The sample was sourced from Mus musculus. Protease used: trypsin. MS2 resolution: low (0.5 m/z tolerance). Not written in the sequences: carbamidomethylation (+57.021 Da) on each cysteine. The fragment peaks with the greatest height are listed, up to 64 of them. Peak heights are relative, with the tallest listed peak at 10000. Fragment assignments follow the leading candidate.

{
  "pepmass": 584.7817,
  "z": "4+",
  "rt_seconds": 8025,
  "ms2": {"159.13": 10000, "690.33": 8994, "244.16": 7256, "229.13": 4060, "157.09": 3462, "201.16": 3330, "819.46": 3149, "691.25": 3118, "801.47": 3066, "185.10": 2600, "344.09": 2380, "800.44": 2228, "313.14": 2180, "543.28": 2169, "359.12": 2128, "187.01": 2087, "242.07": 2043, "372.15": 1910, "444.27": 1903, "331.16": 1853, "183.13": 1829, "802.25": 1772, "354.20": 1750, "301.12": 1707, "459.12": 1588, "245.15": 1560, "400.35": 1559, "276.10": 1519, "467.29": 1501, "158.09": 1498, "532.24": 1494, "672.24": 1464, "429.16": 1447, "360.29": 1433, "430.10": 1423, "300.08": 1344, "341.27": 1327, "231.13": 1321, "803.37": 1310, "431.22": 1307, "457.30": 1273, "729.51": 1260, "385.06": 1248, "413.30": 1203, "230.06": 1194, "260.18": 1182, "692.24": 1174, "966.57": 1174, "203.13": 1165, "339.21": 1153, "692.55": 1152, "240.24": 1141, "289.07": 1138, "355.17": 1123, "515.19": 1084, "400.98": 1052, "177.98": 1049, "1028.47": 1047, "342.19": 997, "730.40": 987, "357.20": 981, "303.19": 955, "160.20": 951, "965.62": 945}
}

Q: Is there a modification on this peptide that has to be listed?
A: No reportable modification.

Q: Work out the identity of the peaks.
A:
immonium W: 159.13
y6+: 690.33
y2+: 244.16
a2+: 157.09
y6+ M+1: 691.25
b2+: 185.10
b8+: 800.44
b4+: 313.14
b6+: 543.28
b3+: 242.07
y3+: 372.15
b5+: 444.27
y3-H2O+: 354.20
y4+: 532.24
b10+: 1028.47

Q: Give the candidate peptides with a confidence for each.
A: LAGAMVWALDLDDFQGTCQPK
Posterior probability: 99%

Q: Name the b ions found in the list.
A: b2, b3, b4, b5, b6, b8 and b10.

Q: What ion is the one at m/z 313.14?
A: You are looking at b4+ at m/z 313.14, which corresponds to the first 4 residues (LAGA), charge 1+.